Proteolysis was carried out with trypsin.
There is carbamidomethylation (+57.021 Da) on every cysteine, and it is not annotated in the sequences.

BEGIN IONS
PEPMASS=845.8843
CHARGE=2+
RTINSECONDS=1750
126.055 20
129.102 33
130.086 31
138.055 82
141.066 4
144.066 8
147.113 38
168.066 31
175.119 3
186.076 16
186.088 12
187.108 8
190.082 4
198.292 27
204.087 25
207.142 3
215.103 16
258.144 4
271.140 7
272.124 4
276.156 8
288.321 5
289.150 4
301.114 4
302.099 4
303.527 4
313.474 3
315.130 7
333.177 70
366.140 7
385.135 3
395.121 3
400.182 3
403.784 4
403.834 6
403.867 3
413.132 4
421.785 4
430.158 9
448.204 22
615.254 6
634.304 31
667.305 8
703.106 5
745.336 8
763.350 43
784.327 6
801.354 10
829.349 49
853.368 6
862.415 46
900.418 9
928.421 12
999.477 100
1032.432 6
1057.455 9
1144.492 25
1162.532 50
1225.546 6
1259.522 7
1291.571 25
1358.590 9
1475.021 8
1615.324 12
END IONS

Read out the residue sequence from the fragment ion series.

Precursor: m/z 845.8843; charge: 2+; neutral mass: 1689.754 Da.

Start at 19.018 (water plus a proton) and follow the y series from the C-terminus:
y1 147.113: +128.095 = K
y2 276.156: +129.043 = E
y3 333.177: +57.021 = G
y4 448.204: +115.027 = D
y6 634.304: +186.100 = a gap (could be S + V, in either order)
y7 763.350: +129.046 = E
y8 862.415: +99.065 = V
y9 999.477: +137.062 = H
y10 1162.532: +163.055 = Y
y11 1291.571: +129.039 = E
Taking the last y ion from MH+ leaves 399.19 = a gap that this step does not resolve

b-ion ladder, read starting at the N-terminus, from a single proton (1.007):
b2 215.103: +214.096 = a gap (could be D + V, in either order)
b3 272.124: +57.021 = G
b4 400.182: +128.058 = Q
b(n) 829.349: +429.167 = a gap that this step does not resolve
b(n) 928.421: +99.072 = V
b(n) 1057.455: +129.034 = E
b(n) 1144.492: +87.037 = S
b(n) 1358.590: +214.098 = a gap (could be D + V, in either order)
Difference between MH+ less water and the last b ion: 314.16 = a gap (could be K + W, in either order)

The complement of y 448.204 lies 99.07 from b 1144.492: V

Partial sequence: <214.096>GQEYHVESVDGEK.

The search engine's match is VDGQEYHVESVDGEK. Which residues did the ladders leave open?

The gap of 214.096 is VD, calculated 214.095.
The whole peptide comes to 1689.748 Da, against 1689.754 measured.

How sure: 0.99
Matched peaks:
147.113	y1
276.156	y2
333.177	y3
448.204	y4
634.304	y6
763.350	y7
862.415	y8
999.477	y9
1162.532	y10
1291.571	y11
215.103	b2
272.124	b3
400.182	b4
829.349	b7
928.421	b8
1057.455	b9
1144.492	b10
1358.590	b12
129.102	y1-H2O
130.086	y1-NH3
258.144	y2-H2O
745.336	y7-H2O
1225.546	b11-H2O
187.108	a2
801.354	a7
900.418	a8
186.088	internal GQ
301.114	internal DGQ
302.099	internal DGE
315.130	internal GQE
430.158	internal DGQE